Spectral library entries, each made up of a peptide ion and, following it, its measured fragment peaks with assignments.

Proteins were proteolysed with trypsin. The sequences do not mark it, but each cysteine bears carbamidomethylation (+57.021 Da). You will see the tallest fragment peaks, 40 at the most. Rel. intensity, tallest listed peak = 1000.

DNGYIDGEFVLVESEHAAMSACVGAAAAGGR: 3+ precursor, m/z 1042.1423
    230.077 563 "b2"
    269.087 255 "b3-H2O"
    287.099 1000 "b3"
    387.133 113
    404.157 395
    405.139 460
    422.167 500 "a4"
    431.236 106 "y5"
    433.140 113 "b4-NH3"
    450.162 502 "b4"
    502.275 122 "y6"
    630.330 449 "y8"
    661.320 105
    729.401 121 "y9"
    846.334 101 "b8-H2O"
    889.431 397 "y10"
    902.414 96
    960.459 118 "y11"
    961.459 123 "y11 isotope"
    1007.974 128 "y21 2+"
    1008.482 247 "y21 2+ isotope"
    1047.502 390 "y12"
    1057.517 115 "y22 2+"
    1131.040 227 "y23 2+"
    1178.531 337 "y13"
    1196.086 100
    1224.073 321 "y25 2+"
    1249.575 316 "y14"
    1250.598 100
    1273.073 112 "y26-NH3 2+"
    1281.589 755 "y26 2+"
    1320.605 511 "y15"
    1338.145 452 "y27 2+"
    1338.620 668
    1457.668 372 "y16"
    1468.813 102
    1572.519 137
    1673.750 234 "y18"
    1674.732 125
    1802.797 134 "y19"
Confidence: confident, 99%

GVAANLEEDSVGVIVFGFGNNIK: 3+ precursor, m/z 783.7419
    175.120 52
    185.165 56
    187.144 83
    219.150 66
    228.134 88 "b3"
    260.198 56 "y2"
    416.150 206
    488.293 80
    509.270 135 "b6-NH3"
    545.304 199 "y5"
    558.334 60
    586.311 161
    692.371 293 "y6"
    732.372 60 "y7-NH3"
    746.347 74
    749.392 1000 "y7"
    763.437 234
    829.390 55
    845.405 143
    892.477 292
    896.462 897 "y8"
    922.395 56
    963.516 57
    986.448 63 "b10"
    992.419 141
    995.531 479 "y9"
    1031.473 77
    1049.493 54
    1108.613 176 "y10"
    1109.632 64
    1124.515 76 "b12-H2O"
    1125.510 148 "b12-NH3"
    1142.529 339 "b12"
    1147.654 67
    1185.554 57
    1223.580 85 "b13-H2O"
    1224.590 144
    1241.591 308 "b13"
    1264.725 54
    2081.075 72
Confidence: confident, 99%

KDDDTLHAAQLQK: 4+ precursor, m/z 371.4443
    110.072 425 "imm(H)"
    111.044 239
    117.091 202
    129.055 191
    129.103 367 "y1-H2O"
    130.087 155 "y1-NH3"
    133.086 181
    143.118 62
    147.113 151 "y1"
    161.118 92
    177.112 59
    197.129 51
    223.154 44
    234.124 46
    239.151 69
    240.134 49
    242.150 47
    251.103 44
    251.150 118
    257.161 147 "y2-H2O"
    258.145 292 "y2-NH3"
    267.117 46
    268.978 145
    275.171 71 "y2"
    285.010 729
    286.009 202
    355.070 1000
    355.233 408
    359.156 120 "b3"
    388.256 82 "y3"
    389.714 68 "y7-NH3 2+"
    413.190 131 "b7 2+"
    448.710 86 "b8 2+"
    474.182 120 "b4"
    484.228 80 "b9 2+"
    492.740 48
    499.286 90 "y4-NH3"
    571.326 61
    641.365 70 "y6-NH3"
    688.317 104 "b6"
Confidence: confident, 98%

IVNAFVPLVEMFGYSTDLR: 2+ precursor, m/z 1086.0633
    213.160 12 "b2"
    288.203 95 "y2"
    327.202 53 "b3"
    333.156 74 "int NAF"
    398.239 36 "b4"
    415.198 12
    432.223 94 "int VNAF"
    446.237 10
    447.235 13
    500.283 11
    517.318 22
    528.285 21 "b5-NH3"
    545.307 38 "b5"
    581.657 11
    652.148 10
    811.404 17 "y7"
    816.592 11
    1089.505 19 "y9"
    1194.300 11
    1218.552 11 "y10"
    1527.744 1000 "y13"
    1626.807 50 "y14"
    1774.877 20
Confidence: confident, 99%